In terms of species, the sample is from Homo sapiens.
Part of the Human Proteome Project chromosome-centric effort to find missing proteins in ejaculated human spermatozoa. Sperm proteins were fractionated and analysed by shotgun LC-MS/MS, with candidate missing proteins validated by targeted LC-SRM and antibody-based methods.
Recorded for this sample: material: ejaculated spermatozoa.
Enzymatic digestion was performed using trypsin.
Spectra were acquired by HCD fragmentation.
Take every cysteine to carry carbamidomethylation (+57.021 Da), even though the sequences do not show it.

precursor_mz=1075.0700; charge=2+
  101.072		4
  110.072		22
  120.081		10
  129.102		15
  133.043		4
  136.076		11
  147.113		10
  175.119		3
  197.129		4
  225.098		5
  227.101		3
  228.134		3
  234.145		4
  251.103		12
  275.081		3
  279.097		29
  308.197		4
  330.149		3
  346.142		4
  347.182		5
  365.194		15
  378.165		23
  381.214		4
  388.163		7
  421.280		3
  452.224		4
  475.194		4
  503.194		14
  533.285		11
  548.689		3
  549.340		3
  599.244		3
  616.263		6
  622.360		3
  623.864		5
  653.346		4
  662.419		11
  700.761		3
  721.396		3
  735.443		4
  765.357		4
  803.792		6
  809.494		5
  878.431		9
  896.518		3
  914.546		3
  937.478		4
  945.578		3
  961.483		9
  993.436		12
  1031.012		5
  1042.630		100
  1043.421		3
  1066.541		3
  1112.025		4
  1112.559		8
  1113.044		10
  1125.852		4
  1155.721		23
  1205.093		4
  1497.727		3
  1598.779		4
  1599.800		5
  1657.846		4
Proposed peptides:
1) DYVLDCNILPPLLQLFSK with an M+1 precursor (0.85)
2) something else (0.15)
Mods: only the fixed ones
Molecular formula: C100H158N22O28S
Calculated mass: 2147.1337 Da
Bond coverage: 10 of 17
Protein match: Importin subunit alpha-5 (KPNA1, P52294)
Residues: 205-222
Species: Homo sapiens
Order taken from the database: D1-Y2, L4-I8, P11-L12, Q14-L15
Peak labels:
mz,ion
101.072,immonium Q
120.081,immonium F
129.102,y1-H2O
133.043,immonium C(cam)
136.076,immonium Y
147.113,y1
228.134,int. NI
234.145,y2
251.103,a2
275.081,int. CN
279.097,b2
308.197,int. LPP
378.165,b3
381.214,y3
388.163,int. CNI
421.280,int. ILPP
503.194,int. LDCN
549.340,int. PPLLQ
622.360,y5
735.443,y6
945.578,y8
993.436,b8
1042.630,y9
1155.721,y10